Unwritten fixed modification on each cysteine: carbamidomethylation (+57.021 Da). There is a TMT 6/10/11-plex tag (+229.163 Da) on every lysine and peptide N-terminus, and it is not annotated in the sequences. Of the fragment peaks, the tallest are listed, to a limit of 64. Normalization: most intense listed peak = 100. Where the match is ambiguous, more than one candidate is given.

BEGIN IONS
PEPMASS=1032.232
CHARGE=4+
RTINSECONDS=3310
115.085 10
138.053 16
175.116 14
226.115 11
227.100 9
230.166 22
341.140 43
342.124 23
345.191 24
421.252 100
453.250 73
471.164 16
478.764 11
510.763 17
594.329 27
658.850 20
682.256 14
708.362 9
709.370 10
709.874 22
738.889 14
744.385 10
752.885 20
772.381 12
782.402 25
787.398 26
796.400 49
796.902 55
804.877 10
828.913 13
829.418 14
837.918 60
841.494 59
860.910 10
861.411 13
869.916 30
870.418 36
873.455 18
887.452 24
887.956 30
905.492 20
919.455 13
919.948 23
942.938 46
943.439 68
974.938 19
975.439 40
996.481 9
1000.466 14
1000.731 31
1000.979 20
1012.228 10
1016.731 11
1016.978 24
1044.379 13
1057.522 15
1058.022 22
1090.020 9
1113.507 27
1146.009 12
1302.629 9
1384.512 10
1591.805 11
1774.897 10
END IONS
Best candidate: DAGVKEEETSSM(ox)VPQDPEDELETDDPEM(ox)KR
Reliability: fairly high, 90%
Runners-up: nothing close
Formula: C162[13C]12H280N39[15N]3O68S2 | Calculated monoisotopic mass: 4124.9498 Da | Explained intensity: 62% | Backbone bonds with an ion: 12 of 29 | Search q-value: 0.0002 | Protein's organism: Mus musculus | Measured neutral mass: 4124.899 Da | Stretches of unproven order: A2-E7, P14-D16, P17-D24, P26-K29
Labelled peaks: 175.116 [y1], 230.166 [whole tag], 341.140 [int. PQD], 342.124 [int. DPE], 345.191 [b1], 421.252 [y5-CH4SO++], 453.250 [y5++], 471.164 [int. PEDE], 478.764 [y6-CH4SO++], 510.763 [y6++], 594.329 [b7++], 658.850 [b8++], 682.256 [int. PQDPED], 709.370 [b9++], 752.885 [b10++], 787.398 [b11-H2O++], 796.400 [b11++], 796.902 [b11++ iso1], 841.494 [y5-CH4SO], 860.910 [b12-H2O++], 861.411 [b12-NH3++], 869.916 [b12++], 870.418 [b12++ iso1], 905.492 [y5], 919.455 [b13++], 942.938 [y14-CH4SO++], 943.439 [y14-CH4SO++ iso1], 974.938 [y14++], 975.439 [y14++ iso1], 1591.805 [b11]

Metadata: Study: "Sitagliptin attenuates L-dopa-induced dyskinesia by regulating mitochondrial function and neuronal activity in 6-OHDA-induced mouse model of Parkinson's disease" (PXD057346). Sample source (organism): Mus musculus. Sample details: run type: fraction series; material: striatum; mixed conditions: vehicle + L-dopa and sitagliptin + L-dopa; fraction: fraction 09. Digestion was done with trypsin. The mass spectrometer used was Orbitrap Exploris 240, with HCD as the fragmentation method.